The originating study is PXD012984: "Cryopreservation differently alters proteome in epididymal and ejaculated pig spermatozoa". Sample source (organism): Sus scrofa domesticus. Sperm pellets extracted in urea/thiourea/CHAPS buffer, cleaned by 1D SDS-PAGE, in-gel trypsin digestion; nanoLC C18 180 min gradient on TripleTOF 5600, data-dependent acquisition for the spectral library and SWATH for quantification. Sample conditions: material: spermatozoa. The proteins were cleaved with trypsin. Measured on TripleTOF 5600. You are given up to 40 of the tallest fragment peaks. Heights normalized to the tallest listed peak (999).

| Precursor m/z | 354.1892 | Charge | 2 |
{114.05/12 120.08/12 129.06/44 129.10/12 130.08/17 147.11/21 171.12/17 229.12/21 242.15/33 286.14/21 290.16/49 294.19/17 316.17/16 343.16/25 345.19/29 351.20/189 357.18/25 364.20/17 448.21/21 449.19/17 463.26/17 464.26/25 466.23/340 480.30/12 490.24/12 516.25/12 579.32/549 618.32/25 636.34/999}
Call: AGLDGFK
Probability: 99%
Mods: none
Matched intensity: 90%
Cleavages seen: 6 of 6
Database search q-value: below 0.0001
Measured neutral mass: 706.364 Da
Order not fixed by the main ion series: none
Fragment annotation: 120.08 -> imm F, 129.06 -> b2, 130.08 -> y1-NH3, 147.11 -> y1, 242.15 -> b3, 286.14 -> internal-GLD, 290.16 -> y5++, 294.19 -> y2, 351.20 -> y3, 449.19 -> y4-NH3, 466.23 -> y4, 579.32 -> y5, 618.32 -> y6-H2O, 636.34 -> y6